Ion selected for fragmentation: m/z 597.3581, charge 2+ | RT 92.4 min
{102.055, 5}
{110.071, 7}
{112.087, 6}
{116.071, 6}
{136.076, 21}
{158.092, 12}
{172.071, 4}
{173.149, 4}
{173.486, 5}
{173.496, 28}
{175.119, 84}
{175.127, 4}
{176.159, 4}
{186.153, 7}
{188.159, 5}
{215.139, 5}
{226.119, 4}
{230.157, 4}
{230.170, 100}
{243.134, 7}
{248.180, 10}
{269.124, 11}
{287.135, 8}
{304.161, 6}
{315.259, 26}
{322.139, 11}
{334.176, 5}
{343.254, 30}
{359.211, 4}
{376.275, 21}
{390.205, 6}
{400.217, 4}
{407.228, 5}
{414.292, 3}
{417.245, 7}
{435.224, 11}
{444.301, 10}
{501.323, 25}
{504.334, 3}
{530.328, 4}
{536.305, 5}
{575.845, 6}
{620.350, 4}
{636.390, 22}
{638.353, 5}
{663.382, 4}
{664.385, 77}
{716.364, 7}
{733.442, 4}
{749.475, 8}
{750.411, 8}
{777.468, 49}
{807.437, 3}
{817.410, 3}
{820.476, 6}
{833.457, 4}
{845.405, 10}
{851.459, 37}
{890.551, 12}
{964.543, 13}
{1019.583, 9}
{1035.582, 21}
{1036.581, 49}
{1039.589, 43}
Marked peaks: {"175.119": "y1 +R", "304.161": "y2 +E", "417.245": "y3 +I", "530.328": "y4 +I", "750.411": "y6 +GY", "851.459": "y7 +T", "343.254": "b1 +(+229.16)-I", "444.301": "b2 +T", "501.323": "b3 +G", "664.385": "b4 +Y", "777.468": "b5 +I", "890.551": "b6 +I", "158.092": "y1-NH3", "287.135": "y2-NH3", "400.217": "y3-NH3", "833.457": "y7-H2O", "315.259": "a1", "636.390": "a4", "749.475": "a5", "215.139": "internal IE-CO", "243.134": "internal IE", "322.139": "internal TGY", "334.176": "internal GYI", "435.224": "internal TGYI", "102.055": "imm(E)", "112.087": "imm(R-NH3)", "136.076": "imm(Y)", "230.170": "tag ion"}
First choice: (+229.16)-ITGYIIER, probability 50%; else (+229.16)-ITGYLIER, probability 50%
The I/L forms fit the peaks equally well.
Precursor neutral mass: 1192.702 Da

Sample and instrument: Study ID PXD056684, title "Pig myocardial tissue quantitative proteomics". Source species: Sus scrofa domesticus. Sample conditions: strain: Large White; material: myocardial tissue. The protease here was trypsin. Spectra were acquired by HCD fragmentation; the instrument was Orbitrap Fusion.